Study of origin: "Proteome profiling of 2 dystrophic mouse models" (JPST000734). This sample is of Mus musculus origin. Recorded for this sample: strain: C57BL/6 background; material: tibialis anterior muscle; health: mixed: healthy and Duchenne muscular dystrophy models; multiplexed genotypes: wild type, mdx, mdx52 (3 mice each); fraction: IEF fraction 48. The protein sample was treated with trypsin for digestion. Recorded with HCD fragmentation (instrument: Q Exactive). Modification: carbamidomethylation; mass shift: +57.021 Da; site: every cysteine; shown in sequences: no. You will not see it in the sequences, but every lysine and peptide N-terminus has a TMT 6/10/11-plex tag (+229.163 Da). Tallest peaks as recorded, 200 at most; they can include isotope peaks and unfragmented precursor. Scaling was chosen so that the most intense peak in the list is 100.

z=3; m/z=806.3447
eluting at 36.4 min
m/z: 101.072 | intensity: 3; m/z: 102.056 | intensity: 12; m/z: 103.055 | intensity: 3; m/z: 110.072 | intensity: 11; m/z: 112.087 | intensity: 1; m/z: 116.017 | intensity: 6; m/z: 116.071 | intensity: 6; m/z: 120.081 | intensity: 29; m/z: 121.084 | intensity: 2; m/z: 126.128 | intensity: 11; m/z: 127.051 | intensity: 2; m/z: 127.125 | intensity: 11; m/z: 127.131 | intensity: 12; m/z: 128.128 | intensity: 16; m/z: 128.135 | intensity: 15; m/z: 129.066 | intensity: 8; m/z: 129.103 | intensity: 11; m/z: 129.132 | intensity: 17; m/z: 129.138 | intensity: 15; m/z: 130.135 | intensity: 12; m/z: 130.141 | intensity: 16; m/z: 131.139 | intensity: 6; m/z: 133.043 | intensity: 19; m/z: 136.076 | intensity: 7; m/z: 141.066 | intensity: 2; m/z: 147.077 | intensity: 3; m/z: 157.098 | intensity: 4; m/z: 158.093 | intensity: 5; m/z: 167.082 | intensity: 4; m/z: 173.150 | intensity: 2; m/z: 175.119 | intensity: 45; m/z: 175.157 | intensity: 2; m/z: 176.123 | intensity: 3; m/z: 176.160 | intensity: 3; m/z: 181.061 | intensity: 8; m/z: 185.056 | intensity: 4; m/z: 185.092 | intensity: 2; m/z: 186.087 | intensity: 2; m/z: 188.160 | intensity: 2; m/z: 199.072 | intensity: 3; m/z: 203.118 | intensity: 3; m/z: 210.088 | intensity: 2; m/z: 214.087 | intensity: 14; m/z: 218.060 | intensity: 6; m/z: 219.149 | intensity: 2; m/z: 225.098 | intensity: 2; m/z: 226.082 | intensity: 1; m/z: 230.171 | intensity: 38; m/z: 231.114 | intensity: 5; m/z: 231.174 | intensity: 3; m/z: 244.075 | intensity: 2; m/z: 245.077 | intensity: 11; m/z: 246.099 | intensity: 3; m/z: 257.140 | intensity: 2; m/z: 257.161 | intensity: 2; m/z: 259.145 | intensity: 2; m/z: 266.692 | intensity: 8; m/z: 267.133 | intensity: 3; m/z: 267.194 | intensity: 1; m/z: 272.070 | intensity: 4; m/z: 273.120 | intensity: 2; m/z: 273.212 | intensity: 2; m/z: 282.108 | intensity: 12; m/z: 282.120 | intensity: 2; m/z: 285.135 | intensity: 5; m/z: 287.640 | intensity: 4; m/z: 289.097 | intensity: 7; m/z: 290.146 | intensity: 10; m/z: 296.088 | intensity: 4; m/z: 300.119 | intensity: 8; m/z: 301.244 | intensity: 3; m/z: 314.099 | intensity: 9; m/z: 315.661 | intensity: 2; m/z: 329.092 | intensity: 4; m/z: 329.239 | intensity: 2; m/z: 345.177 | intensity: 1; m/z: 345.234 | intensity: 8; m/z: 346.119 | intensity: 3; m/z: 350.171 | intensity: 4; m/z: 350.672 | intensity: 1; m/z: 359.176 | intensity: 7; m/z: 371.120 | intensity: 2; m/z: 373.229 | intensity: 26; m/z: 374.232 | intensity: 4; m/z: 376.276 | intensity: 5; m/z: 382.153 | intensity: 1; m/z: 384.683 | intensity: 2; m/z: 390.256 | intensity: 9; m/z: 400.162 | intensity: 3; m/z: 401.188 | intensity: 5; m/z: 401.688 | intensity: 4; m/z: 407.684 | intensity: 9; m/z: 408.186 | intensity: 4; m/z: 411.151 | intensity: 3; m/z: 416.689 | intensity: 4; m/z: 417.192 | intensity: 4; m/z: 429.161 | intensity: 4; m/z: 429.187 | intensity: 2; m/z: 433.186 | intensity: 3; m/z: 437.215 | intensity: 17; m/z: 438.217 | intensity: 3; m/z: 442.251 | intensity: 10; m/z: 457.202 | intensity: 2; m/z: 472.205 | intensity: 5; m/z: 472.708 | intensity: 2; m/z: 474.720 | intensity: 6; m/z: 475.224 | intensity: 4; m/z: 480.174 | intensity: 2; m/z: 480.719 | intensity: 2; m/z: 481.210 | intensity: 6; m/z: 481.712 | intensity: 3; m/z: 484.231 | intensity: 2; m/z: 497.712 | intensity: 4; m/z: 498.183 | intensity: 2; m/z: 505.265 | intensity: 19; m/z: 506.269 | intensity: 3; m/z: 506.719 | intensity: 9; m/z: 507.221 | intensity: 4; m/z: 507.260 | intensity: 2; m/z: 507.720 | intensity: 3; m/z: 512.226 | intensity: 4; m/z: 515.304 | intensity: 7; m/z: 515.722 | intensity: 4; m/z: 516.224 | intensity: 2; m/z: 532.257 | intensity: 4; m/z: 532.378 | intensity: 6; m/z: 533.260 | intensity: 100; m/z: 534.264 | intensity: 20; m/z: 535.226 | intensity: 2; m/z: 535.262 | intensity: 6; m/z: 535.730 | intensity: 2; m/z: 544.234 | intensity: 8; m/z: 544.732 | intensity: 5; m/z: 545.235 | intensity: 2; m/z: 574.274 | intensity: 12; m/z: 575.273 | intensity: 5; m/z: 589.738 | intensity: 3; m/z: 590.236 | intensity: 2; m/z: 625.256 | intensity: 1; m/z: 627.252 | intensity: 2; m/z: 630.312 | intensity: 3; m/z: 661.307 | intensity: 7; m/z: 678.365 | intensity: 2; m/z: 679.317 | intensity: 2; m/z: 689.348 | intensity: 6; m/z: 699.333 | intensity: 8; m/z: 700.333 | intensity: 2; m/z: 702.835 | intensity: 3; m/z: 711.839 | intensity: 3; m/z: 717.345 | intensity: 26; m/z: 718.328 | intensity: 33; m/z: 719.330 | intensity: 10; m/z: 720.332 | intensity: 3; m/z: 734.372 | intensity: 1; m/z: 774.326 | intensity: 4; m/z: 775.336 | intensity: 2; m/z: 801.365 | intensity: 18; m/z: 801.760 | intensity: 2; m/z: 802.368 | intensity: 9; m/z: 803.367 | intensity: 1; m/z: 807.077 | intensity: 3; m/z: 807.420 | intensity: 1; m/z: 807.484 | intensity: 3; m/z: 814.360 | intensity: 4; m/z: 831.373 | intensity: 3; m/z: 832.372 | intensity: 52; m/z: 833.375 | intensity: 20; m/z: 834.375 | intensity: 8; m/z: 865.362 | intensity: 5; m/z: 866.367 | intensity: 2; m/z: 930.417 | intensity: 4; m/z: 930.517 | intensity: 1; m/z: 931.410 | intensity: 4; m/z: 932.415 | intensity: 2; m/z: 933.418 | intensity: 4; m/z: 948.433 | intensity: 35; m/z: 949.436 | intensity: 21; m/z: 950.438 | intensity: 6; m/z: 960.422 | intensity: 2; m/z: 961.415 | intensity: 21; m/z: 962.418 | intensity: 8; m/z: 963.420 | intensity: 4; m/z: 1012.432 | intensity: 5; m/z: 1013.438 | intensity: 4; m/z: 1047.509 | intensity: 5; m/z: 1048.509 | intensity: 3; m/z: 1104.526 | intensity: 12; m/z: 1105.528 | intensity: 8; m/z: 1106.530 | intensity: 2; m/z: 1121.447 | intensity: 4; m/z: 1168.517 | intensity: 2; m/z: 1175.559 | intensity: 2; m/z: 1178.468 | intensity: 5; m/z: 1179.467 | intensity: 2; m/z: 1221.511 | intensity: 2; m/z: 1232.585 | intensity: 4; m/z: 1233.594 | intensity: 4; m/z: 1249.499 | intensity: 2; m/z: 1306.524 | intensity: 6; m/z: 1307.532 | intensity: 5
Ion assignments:
101.072,int. GA-CO
102.056,immonium E
110.072,immonium H
112.087,immonium R-NH3
120.081,immonium F
121.084,immonium F isotope
126.128,tag reporter
127.125,tag reporter
127.131,tag reporter
128.128,tag reporter
128.135,tag reporter
129.066,int. GA
129.103,int. GV-CO
129.132,tag reporter
129.138,tag reporter
130.135,tag reporter
130.141,tag reporter
131.139,tag reporter
133.043,immonium C(cam)
157.098,int. GV
158.093,y_1-NH3
167.082,int. PS-H2O
175.119,y_1
176.123,y_1 isotope
185.092,int. PS
186.087,int. GAG
218.060,int. CG
225.098,int. SH
230.171,intact tag
231.174,intact tag isotope
245.077,int. DE
257.140,int. HF-CO
273.120,y_2-NH3
282.108,int. PSD-H2O
282.120,int. GSH
285.135,int. HF
287.640,y_4++
289.097,int. CGA
290.146,y_2
300.119,int. PSD
345.234,a_1
346.119,int. CGAG
373.229,b_1
374.232,b_1 isotope
400.162,int. HFD
401.188,y_7-CH4SO++
401.688,y_7-CH4SO++ isotope
429.161,int. PSDE
429.187,int. GSHF
433.186,y_7++
437.215,y_3
438.217,y_3 isotope
474.720,y_8-CH4SO++
475.224,y_8-CH4SO++ isotope
497.712,y_8-H2O++
505.265,a_2
506.269,a_2 isotope
506.719,y_8++
507.221,y_8++ isotope
507.720,y_8++ 2nd isotope
533.260,b_2
534.264,b_2 isotope
535.262,b_2 2nd isotope
574.274,y_4
575.273,y_4 isotope
630.312,b_3
661.307,y_5
689.348,a_4
699.333,b_4-H2O
700.333,b_4-H2O isotope
717.345,b_4
718.328,y_6
719.330,y_6 isotope
720.332,y_6 2nd isotope
801.365,y_7-CH4SO
802.368,y_7-CH4SO isotope
803.367,y_7-CH4SO 2nd isotope
814.360,b_5-H2O
832.372,b_5
833.375,b_5 isotope
834.375,b_5 2nd isotope
865.362,y_7
866.367,y_7 isotope
933.418,a_6
948.433,y_8-CH4SO
949.436,y_8-CH4SO isotope
950.438,y_8-CH4SO 2nd isotope
961.415,b_6
962.418,b_6 isotope
963.420,b_6 2nd isotope
1012.432,y_8
1013.438,y_8 isotope
1047.509,y_9-CH4SO
1048.509,y_9-CH4SO isotope
1104.526,y_10-CH4SO
1105.528,y_10-CH4SO isotope
1106.530,y_10-CH4SO 2nd isotope
1121.447,b_7
1168.517,y_10
1175.559,y_11-CH4SO
1178.468,b_8
1179.467,b_8 isotope
1221.511,a_9
1232.585,y_12-CH4SO
1233.594,y_12-CH4SO isotope
1249.499,b_9
1306.524,b_10
1307.532,b_10 isotope
Best hit: E(me)CPSDECGAGVFM(ox)GSHFDR
Certainty: good, 90%
Modified residues: methylation on E1 and oxidation on M13 | Formula: C97[13C]4H150N27[15N]O35S3 | Cleavages seen: 18 of 18 | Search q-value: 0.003 | Protein match: Ubiquitin-ribosomal protein eS31 fusion protein (Rps27a, P62983) | Protein positions: 120-138 | Observed mass: 2416.012 Da | Residues whose order the peaks leave open: none